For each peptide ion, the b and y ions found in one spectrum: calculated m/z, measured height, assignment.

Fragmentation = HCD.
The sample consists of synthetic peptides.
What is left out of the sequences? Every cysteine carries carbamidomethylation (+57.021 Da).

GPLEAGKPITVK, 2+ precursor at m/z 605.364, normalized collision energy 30
147.113   709 (y1); 155.081   929 (b2); 246.181   669 (y2); 268.166   559 (b3); 343.234   20 (y6^2); 347.229   230 (y3); 397.208   420 (b4); 407.263   280 (y8^2)
460.313   160 (y4); 468.245   240 (b5); 471.785   270 (y9^2); 482.777   30 (b10^2); 525.267   100 (b6); 528.327   130 (y10^2); 532.311   20 (b11^2); 557.366   649 (y5)
576.853   310 (y11^2); 653.362   160 (b7); 685.461   350 (y6); 742.482   869 (y7); 750.414   230 (b8); 813.519   999 (y8); 863.499   90 (b9); 942.562   779 (y9)
964.546   150 (b10); 1055.646   360 (y10); 1063.615   150 (b11)

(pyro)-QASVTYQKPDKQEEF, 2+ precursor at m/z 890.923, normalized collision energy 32
166.086   180 (y1); 270.108   90 (b3); 369.177   360 (b4); 470.225   999 (b5); 633.288   120 (b6); 680.325   170 (y5); 706.838   130 (y11^2); 743.862   100 (b13^2)
799.888   70 (y13^2); 808.384   90 (b14^2); 892.405   729 (y7); 1020.500   350 (y8); 1101.521   90 (b10); 1229.616   120 (b11); 1311.622   180 (y10); 1412.669   180 (y11)

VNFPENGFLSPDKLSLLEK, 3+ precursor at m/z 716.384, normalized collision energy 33
147.113   260 (y1); 214.119   999 (b2); 276.155   120 (y2); 361.187   120 (b3); 389.239   90 (y3); 502.324   40 (y4); 521.811   80 (y9^2); 565.327   80 (y10^2)
589.356   110 (y5); 695.403   10 (y12^2); 702.440   70 (y6); 723.914   50 (y13^2); 780.935   130 (y14^2); 823.415   40 (b15^2); 830.535   60 (y7); 845.457   110 (y15^2)
879.957   10 (b16^2); 893.983   639 (y16^2); 945.562   40 (y8); 967.517   180 (y17^2); 1042.614   250 (y9); 1129.646   210 (y10); 1242.730   100 (y11); 1389.799   30 (y12)
1446.820   10 (y13)

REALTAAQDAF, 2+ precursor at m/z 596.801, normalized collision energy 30
166.086   749 (y1); 237.123   340 (y2); 321.682   140 (b6^2); 352.150   70 (y3); 357.201   410 (b7^2); 421.230   110 (b8^2); 470.272   230 (b4); 478.743   330 (b9^2)
480.209   30 (y4); 514.262   50 (b10^2); 551.246   40 (y5); 571.320   360 (b5); 642.357   999 (b6); 713.394   839 (b7); 841.453   440 (b8); 956.480   729 (b9)
1027.517   340 (b10)

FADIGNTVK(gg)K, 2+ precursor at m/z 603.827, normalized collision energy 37
147.113   240 (y1); 219.113   559 (b2); 334.140   999 (b3); 389.251   999 (y2); 488.319   190 (y3); 589.367   140 (y4); 703.410   170 (y5); 760.431   669 (y6)
873.515   200 (y7); 988.542   230 (y8); 1059.579   100 (y9)

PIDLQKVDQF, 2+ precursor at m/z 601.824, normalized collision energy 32
166.086   360 (y1); 211.144   559 (b2); 294.145   120 (y2); 326.171   999 (b3); 397.742   30 (b7^2); 439.255   220 (b4); 455.256   90 (b8^2); 519.285   50 (b9^2)
567.314   450 (b5); 636.335   450 (y5); 695.409   120 (b6); 764.394   190 (y6); 794.477   150 (b7); 877.478   240 (y7); 909.504   190 (b8); 992.505   859 (y8)
1037.563   60 (b9); 1105.589   170 (y9)

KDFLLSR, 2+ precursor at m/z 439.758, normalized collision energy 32
175.119   150 (y1); 244.129   100 (b2); 262.151   100 (y2); 375.235   260 (y3); 391.198   30 (b3); 488.319   270 (y4); 504.282   10 (b4); 617.366   30 (b5)
635.388   769 (y5); 750.414   999 (y6)

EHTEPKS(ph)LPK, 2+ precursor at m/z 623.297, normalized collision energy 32
147.113   120 (y1); 244.166   979 (y2); 267.109   999 (b2); 357.250   230 (y3); 368.156   240 (b3); 497.199   360 (b4); 524.248   40 (y4); 722.347   210 (b6)
749.396   170 (y6); 979.486   180 (y8)

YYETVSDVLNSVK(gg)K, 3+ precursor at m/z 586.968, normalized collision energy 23
147.113   120 (y1); 327.134   460 (b2); 345.201   120 (y5^2); 389.251   170 (y2); 401.743   210 (y6^2); 451.277   80 (y7^2); 456.177   140 (b3); 488.319   220 (y3)
552.306   150 (y9^2); 557.224   70 (b4); 575.351   400 (y4); 601.841   110 (y10^2); 652.364   180 (y11^2); 656.293   100 (b5); 689.394   999 (y5); 716.886   899 (y12^2)
798.417   170 (y13^2); 802.478   320 (y6); 858.352   290 (b7); 957.420   260 (b8); 1016.573   60 (y8); 1103.605   110 (y9)

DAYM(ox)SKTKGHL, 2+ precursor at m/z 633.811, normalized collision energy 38
187.071   410 (b2); 269.161   679 (y2); 326.182   500 (y3); 350.135   829 (b3); 385.730   70 (y7^2); 454.277   390 (y4); 459.247   250 (y8^2); 497.170   140 (b4)
540.779   360 (y9^2); 555.325   529 (y5); 568.264   190 (b10^2); 683.420   280 (y6); 770.452   999 (y7); 917.487   270 (y8)

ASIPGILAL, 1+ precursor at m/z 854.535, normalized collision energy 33
132.102   10 (y1); 203.139   40 (y2); 272.160   50 (b3); 316.223   70 (y3); 426.235   200 (b5); 429.307   30 (y4); 539.319   150 (b6); 583.381   999 (y6)
652.403   30 (b7); 696.465   40 (y7); 723.440   20 (b8)

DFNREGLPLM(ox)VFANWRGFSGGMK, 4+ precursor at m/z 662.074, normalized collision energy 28
147.113   20 (y1); 263.103   20 (b2); 360.159   20 (b6^2); 416.701   50 (b7^2); 465.227   230 (b8^2); 513.253   10 (y9^2); 521.769   70 (b9^2); 533.247   10 (b4)
535.255   40 (y14^3); 570.274   20 (y10^2); 572.950   10 (y15^3); 595.287   110 (b10^2); 605.301   999 (y16^3); 605.793   100 (y11^2); 644.821   20 (b11^2); 679.327   350 (y12^2)
719.311   110 (b6); 728.861   470 (y13^2); 757.050   10 (y20^3); 795.065   50 (y21^3); 802.379   519 (y14^2); 832.395   649 (b7); 858.921   120 (y15^2); 907.447   200 (y16^2)
1042.532   50 (b9)

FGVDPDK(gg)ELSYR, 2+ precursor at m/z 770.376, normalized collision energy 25
175.119   70 (y1); 205.097   120 (b2); 304.166   110 (b3); 338.182   50 (y2); 419.193   559 (b4); 425.214   150 (y3); 538.298   90 (y4); 561.283   849 (y8^2)
618.796   559 (y9^2); 631.272   40 (b6); 667.341   80 (y5); 668.331   210 (y10^2); 696.841   180 (y11^2); 909.479   140 (y6); 1024.506   50 (y7); 1115.537   90 (b9)
1121.559   999 (y8); 1236.585   320 (y9)

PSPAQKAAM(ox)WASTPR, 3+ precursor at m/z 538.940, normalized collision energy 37
175.119   999 (y1); 185.092   675 (b2); 272.172   246 (y2); 353.182   26 (b4); 359.188   39 (y6^2); 373.219   169 (y3); 460.251   765 (y4); 531.289   818 (y5)
567.790   260 (y10^2); 631.819   156 (y11^2); 667.338   285 (y12^2); 672.324   39 (b13^2); 715.864   350 (y13^2); 717.368   726 (y6); 759.380   337 (y14^2); 864.403   143 (y7)
935.440   285 (y8); 1006.477   532 (y9); 1134.572   221 (y10)